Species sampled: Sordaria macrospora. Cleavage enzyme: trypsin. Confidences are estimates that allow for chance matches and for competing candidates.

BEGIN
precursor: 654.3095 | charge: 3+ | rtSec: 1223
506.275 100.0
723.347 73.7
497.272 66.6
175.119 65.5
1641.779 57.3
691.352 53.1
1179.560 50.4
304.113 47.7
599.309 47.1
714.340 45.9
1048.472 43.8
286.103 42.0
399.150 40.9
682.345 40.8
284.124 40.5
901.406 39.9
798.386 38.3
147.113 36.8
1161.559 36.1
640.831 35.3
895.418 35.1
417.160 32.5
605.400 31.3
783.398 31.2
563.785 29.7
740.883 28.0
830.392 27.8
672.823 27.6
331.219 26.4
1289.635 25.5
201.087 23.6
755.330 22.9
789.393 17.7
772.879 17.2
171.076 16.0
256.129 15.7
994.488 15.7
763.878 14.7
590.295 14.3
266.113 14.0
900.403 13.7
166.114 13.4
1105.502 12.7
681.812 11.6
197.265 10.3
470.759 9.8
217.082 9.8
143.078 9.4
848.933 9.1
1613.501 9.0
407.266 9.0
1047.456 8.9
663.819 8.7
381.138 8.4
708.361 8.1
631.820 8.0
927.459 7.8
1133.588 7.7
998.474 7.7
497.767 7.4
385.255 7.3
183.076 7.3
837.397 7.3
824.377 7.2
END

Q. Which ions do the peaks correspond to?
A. 506.28 y9++, 723.35 y13++, 497.27 y9-H2O++, 175.12 y1, 1641.78 y15-H2O, 691.35 y13-CH4SO++, 304.11 int(STD), 599.31 y11++, 714.34 y13-H2O++, 286.10 int(STD-H2O), 399.15 b4-H2O, 284.12 b3-H2O, 417.16 b4, 563.79 y10++, 740.88 y14-CH4SO++, 830.39 y15++, 672.82 y12++, 331.22 y2, 201.09 b2, 772.88 y14++, 256.13 int(APS), 763.88 y14-H2O++, 590.30 y11-H2O++, 166.11 y2++, 470.76 y8++, 217.08 int(TD), 663.82 y12-H2O++, 497.77 y9-NH3++, 183.08 b2-H2O

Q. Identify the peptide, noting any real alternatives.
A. [Acetyl]-ASTDVTM[Oxidation]ADAPSGRPDRR [0.99]

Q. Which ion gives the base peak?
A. The ion observed at m/z 506.275 is y9++. It represents the last 9 residues (APSGRPDRR), charge 2+.

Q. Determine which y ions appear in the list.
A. y1, y2, y8, y9, y10, y11, y12, y13, y14 and y15.

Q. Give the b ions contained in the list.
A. b2 and b4.

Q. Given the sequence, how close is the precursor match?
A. m/z (calc) = 654.3096; error = -0.1 ppm.